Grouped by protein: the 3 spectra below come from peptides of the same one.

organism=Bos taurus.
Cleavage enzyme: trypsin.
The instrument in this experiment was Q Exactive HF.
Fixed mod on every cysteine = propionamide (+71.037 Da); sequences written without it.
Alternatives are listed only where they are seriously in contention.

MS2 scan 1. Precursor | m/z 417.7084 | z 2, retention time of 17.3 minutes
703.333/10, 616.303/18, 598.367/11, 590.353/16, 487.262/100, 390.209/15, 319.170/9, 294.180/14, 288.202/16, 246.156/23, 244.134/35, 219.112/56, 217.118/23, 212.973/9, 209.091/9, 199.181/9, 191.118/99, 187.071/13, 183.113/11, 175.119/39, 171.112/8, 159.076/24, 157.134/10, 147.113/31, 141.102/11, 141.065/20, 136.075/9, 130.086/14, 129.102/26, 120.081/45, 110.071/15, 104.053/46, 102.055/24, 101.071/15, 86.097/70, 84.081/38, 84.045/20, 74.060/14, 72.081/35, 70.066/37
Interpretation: AFEPASGR
Estimated probability: 99%
Peak assignments: 70.066 = imm(P) | 84.045 = imm(E-H2O) | 102.055 = imm(E) | 120.081 = imm(F) | 141.065 = internal AS-H2O | 159.076 = internal AS | 175.119 = y1+ | 191.118 = a2+ | 219.112 = b2+ | 244.134 = y5++ | 319.170 = y3+ | 390.209 = y4+ | 487.262 = y5+ | 616.303 = y6+

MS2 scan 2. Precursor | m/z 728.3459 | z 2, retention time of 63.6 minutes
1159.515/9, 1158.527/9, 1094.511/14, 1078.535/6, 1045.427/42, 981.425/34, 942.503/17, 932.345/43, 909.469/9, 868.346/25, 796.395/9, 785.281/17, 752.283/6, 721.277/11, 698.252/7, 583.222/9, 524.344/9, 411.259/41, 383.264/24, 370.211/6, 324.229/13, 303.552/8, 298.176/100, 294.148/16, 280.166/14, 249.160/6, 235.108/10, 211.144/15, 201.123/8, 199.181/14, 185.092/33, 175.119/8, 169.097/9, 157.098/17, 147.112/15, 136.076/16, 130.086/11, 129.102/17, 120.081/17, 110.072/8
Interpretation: SPLIIFSDCDM(ox)K
Estimated probability: 99%
Peak assignments: 120.081 = imm(F) | 129.102 = y1-H2O+ | 130.086 = y1-NH3+ | 147.112 = y1+ | 157.098 = a2+ | 185.092 = b2+ | 211.144 = internal PL | 235.108 = internal FS | 280.166 = b3-H2O+ | 294.148 = y2+ | 298.176 = b3+ | 324.229 = internal PLI | 383.264 = a4+ | 411.259 = b4+ | 524.344 = b5+ | 583.222 = y4+ | 698.252 = y5+ | 721.277 = y6-CH4SO+ | 785.281 = y6+ | 868.346 = y7-CH4SO+ | 932.345 = y7+ | 1045.427 = y8+ | 1094.511 = y9-CH4SO+ | 1158.527 = y9+

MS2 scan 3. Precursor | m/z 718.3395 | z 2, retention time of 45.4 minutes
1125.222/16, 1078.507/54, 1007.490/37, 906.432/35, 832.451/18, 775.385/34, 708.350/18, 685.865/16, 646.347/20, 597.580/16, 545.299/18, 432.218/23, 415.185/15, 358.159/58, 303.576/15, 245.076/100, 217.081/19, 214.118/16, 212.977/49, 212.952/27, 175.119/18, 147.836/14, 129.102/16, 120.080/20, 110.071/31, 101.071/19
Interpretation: DEIATMETINNGK
Estimated probability: 99%
Peak assignments: 129.102 = y1-H2O+ | 217.081 = a2+ | 245.076 = b2+ | 358.159 = b3+ | 415.185 = y4-NH3+ | 432.218 = y4+ | 545.299 = y5+ | 646.347 = y6+ | 775.385 = y7+ | 906.432 = y8+ | 1007.490 = y9+ | 1078.507 = y10+

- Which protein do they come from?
  4-trimethylaminobutyraldehyde dehydrogenase (ALDH9A1, Q2KJH9).

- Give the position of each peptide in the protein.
  AFEPASGR (31-38), DEIATMETINNGK (89-101), SPLIIFSDCDMK (259-270).

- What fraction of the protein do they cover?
  Coverage: 33 of 494 residues, 7%.